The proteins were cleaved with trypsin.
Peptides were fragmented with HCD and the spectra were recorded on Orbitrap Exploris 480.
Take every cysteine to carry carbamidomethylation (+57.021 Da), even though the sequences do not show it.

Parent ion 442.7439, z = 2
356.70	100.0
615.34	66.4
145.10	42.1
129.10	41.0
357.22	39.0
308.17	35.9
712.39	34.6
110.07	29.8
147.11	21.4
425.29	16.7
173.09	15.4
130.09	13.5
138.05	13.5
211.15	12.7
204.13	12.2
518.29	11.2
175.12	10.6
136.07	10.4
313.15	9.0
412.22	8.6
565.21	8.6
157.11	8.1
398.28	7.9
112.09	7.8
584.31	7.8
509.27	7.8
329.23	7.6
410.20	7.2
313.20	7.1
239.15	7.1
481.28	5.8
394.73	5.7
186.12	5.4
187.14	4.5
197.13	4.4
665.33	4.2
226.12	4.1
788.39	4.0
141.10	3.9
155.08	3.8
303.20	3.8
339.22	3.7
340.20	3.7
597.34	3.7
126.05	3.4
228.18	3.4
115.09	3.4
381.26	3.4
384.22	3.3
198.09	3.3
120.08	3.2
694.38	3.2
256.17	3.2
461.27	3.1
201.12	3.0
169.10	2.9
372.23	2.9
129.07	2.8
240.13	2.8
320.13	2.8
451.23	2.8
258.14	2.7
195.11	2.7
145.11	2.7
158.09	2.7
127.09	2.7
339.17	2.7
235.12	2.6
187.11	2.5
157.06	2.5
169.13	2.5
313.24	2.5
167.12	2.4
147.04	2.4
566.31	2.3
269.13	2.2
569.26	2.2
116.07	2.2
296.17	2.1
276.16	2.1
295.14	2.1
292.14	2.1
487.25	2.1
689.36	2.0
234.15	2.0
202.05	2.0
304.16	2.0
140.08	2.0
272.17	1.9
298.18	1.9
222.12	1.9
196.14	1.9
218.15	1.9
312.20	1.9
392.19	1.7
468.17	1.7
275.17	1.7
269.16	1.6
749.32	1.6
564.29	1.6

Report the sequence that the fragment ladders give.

For precursor m/z 442.7439 and charge 2+: neutral mass 883.473 Da.

y series, read from the C-terminus, beginning at water plus a proton (19.018):
y1 147.11: +128.09 = K
y2 204.13: +57.02 = G
y3 303.20: +99.07 = V
y5 461.27: +158.07 = a gap that fits A + S, or G + T (order open)
y6 518.29: +57.02 = G
y7 615.34: +97.05 = P
y8 712.39: +97.05 = P
Last y ion to whole peptide (MH+): 172.09 = a gap that fits A + T (order open)

What the steps support is {172.09}PPG{158.07}VGK; they leave the rest open.

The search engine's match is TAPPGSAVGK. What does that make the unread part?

TA weighs 172.085, for the gap of 172.09.
SA weighs 158.069, for the gap of 158.07.
Whole peptide: calculated 883.476 Da, measured 883.473.

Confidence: 0.99
Fragment matches: 147.11 = y1, 204.13 = y2, 303.20 = y3, 461.27 = y5, 518.29 = y6, 615.34 = y7, 308.17 = y7++, 712.39 = y8, 356.70 = y8++, 173.09 = b2, 129.10 = y1-H2O, 130.09 = y1-NH3, 186.12 = y2-H2O, 187.11 = y2-NH3, 694.38 = y8-H2O, 155.08 = b2-H2O, 145.10 = a2, 141.10 = int AP-CO, 167.12 = int PP-CO, 169.10 = int AP, 195.11 = int PP, 240.13 = int SAV-H2O, 258.14 = int SAV, 313.15 = int PGSA, 339.17 = int PPGS, 412.22 = int PGSAV, 509.27 = int PPGSAV